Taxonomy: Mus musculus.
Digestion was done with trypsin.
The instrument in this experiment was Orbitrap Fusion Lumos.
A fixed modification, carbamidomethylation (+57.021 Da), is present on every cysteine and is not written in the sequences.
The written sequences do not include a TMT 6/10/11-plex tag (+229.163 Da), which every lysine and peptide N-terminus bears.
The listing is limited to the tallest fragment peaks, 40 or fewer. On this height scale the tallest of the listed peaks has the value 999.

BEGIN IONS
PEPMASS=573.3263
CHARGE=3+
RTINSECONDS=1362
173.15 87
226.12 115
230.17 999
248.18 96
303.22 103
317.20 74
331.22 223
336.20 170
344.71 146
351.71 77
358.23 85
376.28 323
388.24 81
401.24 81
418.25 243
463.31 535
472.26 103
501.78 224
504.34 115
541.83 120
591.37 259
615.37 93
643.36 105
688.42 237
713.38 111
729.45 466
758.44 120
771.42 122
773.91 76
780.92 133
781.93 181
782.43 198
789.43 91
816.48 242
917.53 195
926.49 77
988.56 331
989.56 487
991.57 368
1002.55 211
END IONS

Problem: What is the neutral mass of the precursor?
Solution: M = (m/z − 1.00728) × 3 = 1716.957 Da.

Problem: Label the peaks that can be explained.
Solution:
ion	m/z
y1 +K	376.28
y2 +S	463.31
y3 +Q	591.37
y4 +P	688.42
y4^2+	344.71
y8	988.56
b1 +Q	358.23
b7^2+	472.26
y4-NH3^2+	336.20
b4-NH3	713.38
b7-NH3	926.49
cleaved tag	230.17

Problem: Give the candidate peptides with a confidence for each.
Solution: QRESVGGSPQSK (secure)

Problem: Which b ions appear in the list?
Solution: b1 and b7.

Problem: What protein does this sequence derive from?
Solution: Dematin (Dmtn, Q9WV69), residues 149 to 160.